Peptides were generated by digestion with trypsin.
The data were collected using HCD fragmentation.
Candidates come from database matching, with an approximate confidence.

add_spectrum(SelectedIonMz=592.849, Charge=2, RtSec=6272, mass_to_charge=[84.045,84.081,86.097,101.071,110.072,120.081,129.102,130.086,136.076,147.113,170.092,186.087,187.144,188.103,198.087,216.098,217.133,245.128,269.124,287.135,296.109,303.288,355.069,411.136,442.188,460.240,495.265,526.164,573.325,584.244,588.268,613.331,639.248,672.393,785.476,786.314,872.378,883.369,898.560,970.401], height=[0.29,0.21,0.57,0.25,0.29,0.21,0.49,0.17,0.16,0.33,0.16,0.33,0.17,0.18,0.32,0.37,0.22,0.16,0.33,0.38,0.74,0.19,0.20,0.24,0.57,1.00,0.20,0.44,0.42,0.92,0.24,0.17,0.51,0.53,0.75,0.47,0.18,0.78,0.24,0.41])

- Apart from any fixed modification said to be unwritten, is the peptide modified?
  No, none.

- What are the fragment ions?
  [(147.113, "y_1"), (460.240, "y_4"), (573.325, "y_5"), (672.393, "y_6"), (785.476, "y_7"), (898.560, "y_8"), (186.087, "b_2"), (287.135, "b_3"), (129.102, "y_1-H2O"), (130.086, "y_1-NH3"), (269.124, "b_3-H2O"), (84.045, "imm E-H2O"), (84.081, "imm K-NH3"), (86.097, "imm L/I")]

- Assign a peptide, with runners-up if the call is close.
  1. ANTLLVLPSEK	0.99
Probably co-isolated: QSSPFLDDC(+45.99)K (2+, m/z 593.25): b_2 216.098, y_2 296.109, y_3 411.136, y_4 526.164, y_5 639.248, y_6 786.314, y_7 883.369, y_8 970.401